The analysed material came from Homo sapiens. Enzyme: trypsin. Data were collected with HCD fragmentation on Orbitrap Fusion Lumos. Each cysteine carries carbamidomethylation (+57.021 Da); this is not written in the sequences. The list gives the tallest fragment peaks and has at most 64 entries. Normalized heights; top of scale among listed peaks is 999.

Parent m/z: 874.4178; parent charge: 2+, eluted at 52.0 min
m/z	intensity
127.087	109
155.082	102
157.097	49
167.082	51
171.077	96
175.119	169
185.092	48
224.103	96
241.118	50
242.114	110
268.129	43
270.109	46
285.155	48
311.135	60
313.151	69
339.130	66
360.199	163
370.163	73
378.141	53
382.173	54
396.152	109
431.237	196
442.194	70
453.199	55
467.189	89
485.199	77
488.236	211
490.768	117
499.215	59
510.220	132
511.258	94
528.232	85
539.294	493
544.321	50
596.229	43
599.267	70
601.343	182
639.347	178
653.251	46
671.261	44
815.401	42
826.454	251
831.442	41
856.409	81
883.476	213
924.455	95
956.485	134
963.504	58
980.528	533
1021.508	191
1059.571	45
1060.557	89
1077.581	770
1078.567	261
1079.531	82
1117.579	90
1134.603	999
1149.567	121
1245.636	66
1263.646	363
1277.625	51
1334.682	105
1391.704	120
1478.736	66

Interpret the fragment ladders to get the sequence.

The neutral mass is 1746.821 Da for the 2+ precursor at m/z 874.4178.

The y series goes from the C-terminus, and its starting value is water plus a proton (19.018):
y1 175.119: +156.101 = R
y3 360.199: +185.080 = a mass that would fit A + N, or G + Q
y4 431.237: +71.038 = A
y5 544.321: +113.084 = L/I
y6 601.343: +57.022 = G
y8 826.454: +225.111 = a mass that would fit P + Q
y9 883.476: +57.022 = G
y10 980.528: +97.052 = P
y11 1077.581: +97.053 = P
y12 1134.603: +57.022 = G
y13 1263.646: +129.043 = E
y14 1334.682: +71.036 = A
y15 1391.704: +57.022 = G
y16 1478.736: +87.032 = S
Step from the final y ion to the whole peptide (MH+): 269.09 = a gap, left open

b ions: N-terminus first, starting mass one proton (1.007):
b ion 270.109: +269.102 = a gap, left open
b ion 485.199: +215.090 = a mass that would fit N + T, or Q + S
b ion 671.261: +186.062 = a mass that would fit W, or A + D, or E + G

So far the sequence reads <269.102>SGAEGPPG<225.111>GLA<185.080>R, with masses in place of the unread parts. I and L are not distinguished.

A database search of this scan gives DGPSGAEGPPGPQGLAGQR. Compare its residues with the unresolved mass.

269.102 = DGP (calculated 269.101)
225.111 = PQ (calculated 225.111)
185.080 = GQ (calculated 185.080)
Whole peptide: calculated 1746.829 Da, measured 1746.821.

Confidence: 0.99
Peak labels: 175.119 [y1], 360.199 [y3], 431.237 [y4], 544.321 [y5], 601.343 [y6], 826.454 [y8], 883.476 [y9], 980.528 [y10], 490.768 [y10++], 1077.581 [y11], 539.294 [y11++], 1134.603 [y12], 1263.646 [y13], 1334.682 [y14], 1391.704 [y15], 1478.736 [y16], 270.109 [b3], 485.199 [b6], 671.261 [b8], 963.504 [y10-NH3], 1060.557 [y11-NH3], 1117.579 [y12-NH3], 1245.636 [y13-H2O], 339.130 [b4-H2O], 396.152 [b5-H2O], 467.189 [b6-H2O], 596.229 [b7-H2O], 653.251 [b8-H2O], 242.114 [a3], 127.087 [int. GP-CO], 155.082 [int. GP], 157.097 [int. PS-CO], 167.082 [int. PS-H2O], 185.092 [int. PS], 313.151 [int. PSGA], 442.194 [int. PSGAE], 499.215 [int. PSGAEG]